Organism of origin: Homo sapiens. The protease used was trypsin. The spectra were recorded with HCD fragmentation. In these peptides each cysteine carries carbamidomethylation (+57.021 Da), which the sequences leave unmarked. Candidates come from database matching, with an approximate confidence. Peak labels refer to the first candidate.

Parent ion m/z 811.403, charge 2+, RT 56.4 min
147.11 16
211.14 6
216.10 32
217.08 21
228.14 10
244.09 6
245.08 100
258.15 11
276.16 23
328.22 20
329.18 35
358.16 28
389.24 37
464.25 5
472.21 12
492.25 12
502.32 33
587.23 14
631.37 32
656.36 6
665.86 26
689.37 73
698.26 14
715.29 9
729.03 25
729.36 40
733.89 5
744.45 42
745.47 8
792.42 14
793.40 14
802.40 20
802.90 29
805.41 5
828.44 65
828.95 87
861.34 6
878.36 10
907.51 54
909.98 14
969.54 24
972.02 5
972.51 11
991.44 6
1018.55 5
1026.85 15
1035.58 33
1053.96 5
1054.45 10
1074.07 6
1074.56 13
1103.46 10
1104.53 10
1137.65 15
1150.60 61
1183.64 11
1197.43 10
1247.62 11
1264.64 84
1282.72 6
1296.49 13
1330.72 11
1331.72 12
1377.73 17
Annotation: 245.08 -> b_2+, 1264.64 -> y_10+, 689.37 -> y_11++, 1150.60 -> y_9+, 907.51 -> y_7+, 744.45 -> y_6+, 389.24 -> y_3+, 1035.58 -> y_8+, 502.32 -> y_4+, 631.37 -> y_5+, 216.10 -> int. DQ-CO, 802.90 -> precursor-NH3++, 358.16 -> b_3+, 276.16 -> y_2+, 217.08 -> a_2+, 802.40 -> precursor-H2O++, 1377.73 -> y_11+, 147.11 -> y_1+, 587.23 -> b_5+, 698.26 -> b_6-NH3+, 472.21 -> b_4+, 1247.62 -> y_10-NH3+, 258.15 -> y_2-H2O+, 878.36 -> b_7+, 228.14 -> int. LN, 1103.46 -> b_9-NH3+, 715.29 -> b_6+, 244.09 -> int. DQ, 861.34 -> b_7-NH3+, 991.44 -> b_8+, 1018.55 -> y_8-NH3+
ID: DQ[+0.9840]LNDQYLELLEK [secure]
Molecular formula: C71H112N16O27; Monoisotopic mass: 1620.7883 Da; Share of listed intensity explained: 60%; Source protein: Coiled-coil domain-containing protein 93 (CCDC93, Q567U6); Position in protein: 589-601; Taxon: Homo sapiens; Observed mass: 1620.791 Da